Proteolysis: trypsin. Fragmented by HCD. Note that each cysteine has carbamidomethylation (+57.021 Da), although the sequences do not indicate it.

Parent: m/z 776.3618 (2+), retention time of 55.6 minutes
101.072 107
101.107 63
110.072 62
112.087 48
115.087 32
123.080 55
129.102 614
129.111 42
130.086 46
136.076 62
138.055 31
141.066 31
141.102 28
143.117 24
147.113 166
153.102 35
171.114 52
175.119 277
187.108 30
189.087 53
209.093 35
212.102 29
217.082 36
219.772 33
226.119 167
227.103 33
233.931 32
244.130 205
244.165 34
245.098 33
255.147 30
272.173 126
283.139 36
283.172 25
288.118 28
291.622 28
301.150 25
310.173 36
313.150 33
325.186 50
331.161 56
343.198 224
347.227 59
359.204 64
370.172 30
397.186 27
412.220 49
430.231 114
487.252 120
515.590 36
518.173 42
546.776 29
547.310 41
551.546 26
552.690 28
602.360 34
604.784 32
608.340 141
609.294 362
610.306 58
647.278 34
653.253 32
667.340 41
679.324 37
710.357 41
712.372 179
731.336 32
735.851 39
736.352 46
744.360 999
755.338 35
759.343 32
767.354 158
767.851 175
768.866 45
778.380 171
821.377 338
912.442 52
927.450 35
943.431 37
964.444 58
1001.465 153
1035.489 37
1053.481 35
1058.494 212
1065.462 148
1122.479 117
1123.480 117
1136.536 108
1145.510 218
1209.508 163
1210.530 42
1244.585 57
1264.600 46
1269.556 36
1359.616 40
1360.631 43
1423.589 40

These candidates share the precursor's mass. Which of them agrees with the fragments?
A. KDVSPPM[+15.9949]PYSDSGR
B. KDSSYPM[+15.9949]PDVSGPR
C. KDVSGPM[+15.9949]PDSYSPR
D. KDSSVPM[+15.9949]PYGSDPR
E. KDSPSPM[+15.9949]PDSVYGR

Final answer: C, KDVSGPM[+15.9949]PDSYSPR.

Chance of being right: 99%
Ion assignments: a1+ (101.107) | Imm-R-NH3 (112.087) | Imm-Y (136.076) | y1+ (175.119) | b2-H2O+ (226.119) | b2-NH3+ (227.103) | b2+ (244.130) | y2-NH3+ (255.147) | y2+ (272.173) | b3-H2O+ (325.186) | b3+ (343.198) | y3+ (359.204) | b4-H2O+ (412.220) | b4+ (430.231) | b5+ (487.252) | y5+ (609.294) | b7-CH4SO+ (667.340) | b7+ (731.336) | prec-CH4SO++ (744.360) | prec-H2O++ (767.354) | prec-NH3++ (767.851) | y7+ (821.377) | b9+ (943.431) | y9-CH4SO+ (1001.465) | y10-CH4SO+ (1058.494) | y9+ (1065.462) | y10+ (1122.479) | y10+ M+1 (1123.480) | y11+ (1209.508) | y12-CH4SO+ (1244.585) | y13-CH4SO+ (1359.616) | y13-CH4SO+ M+1 (1360.631) | y13+ (1423.589)